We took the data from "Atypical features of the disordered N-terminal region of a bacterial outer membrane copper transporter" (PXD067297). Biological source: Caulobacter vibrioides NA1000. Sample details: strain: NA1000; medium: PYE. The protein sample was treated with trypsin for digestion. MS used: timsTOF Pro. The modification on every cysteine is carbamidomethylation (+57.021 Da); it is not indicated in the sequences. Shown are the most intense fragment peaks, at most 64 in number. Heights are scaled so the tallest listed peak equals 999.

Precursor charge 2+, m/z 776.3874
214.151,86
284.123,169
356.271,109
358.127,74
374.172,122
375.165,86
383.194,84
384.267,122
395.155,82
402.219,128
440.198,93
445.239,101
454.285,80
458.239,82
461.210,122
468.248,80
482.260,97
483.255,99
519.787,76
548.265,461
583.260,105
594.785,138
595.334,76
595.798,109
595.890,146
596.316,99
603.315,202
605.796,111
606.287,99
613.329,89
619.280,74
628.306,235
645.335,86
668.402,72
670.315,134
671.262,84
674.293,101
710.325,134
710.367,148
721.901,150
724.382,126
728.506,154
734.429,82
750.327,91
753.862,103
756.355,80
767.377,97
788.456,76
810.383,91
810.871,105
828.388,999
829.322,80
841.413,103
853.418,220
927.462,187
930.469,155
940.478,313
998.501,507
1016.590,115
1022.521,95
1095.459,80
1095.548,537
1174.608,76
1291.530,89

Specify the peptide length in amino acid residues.
A total of 14 residues.

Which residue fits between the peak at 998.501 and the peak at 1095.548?
The residue matching the gap of 97.047 is proline (P), residue mass 97.053.

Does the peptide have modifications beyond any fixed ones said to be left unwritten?
The answer is no.

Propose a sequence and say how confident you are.
VLEDPAVEAPEFVH 0.99

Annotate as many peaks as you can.
402.219 → y3 +FVH
628.306 → y5 +PE
828.388 → y7 +EA
927.462 → y8 +V
998.501 → y9 +A
1095.548 → y10 +P
605.796 → y11++ +D
670.315 → y12++ +E
724.382 → b7
853.418 → b8 +E
810.383 → y7-H2O
767.377 → precursor-H2O++
284.123 → int(DPA)
374.172 → int(PEF)
383.194 → int(DPAV)
468.248 → int(PAVEA)

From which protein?
Argininosuccinate synthase (argG, B8GXL9), residues 197 to 210.

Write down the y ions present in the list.
y3, y5, y7, y8, y9, y10, y11 and y12.

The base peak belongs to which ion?
Identity of m/z 828.388: y7 - the last 7 residues (EAPEFVH), charge 1+.

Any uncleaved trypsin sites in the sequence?
None present.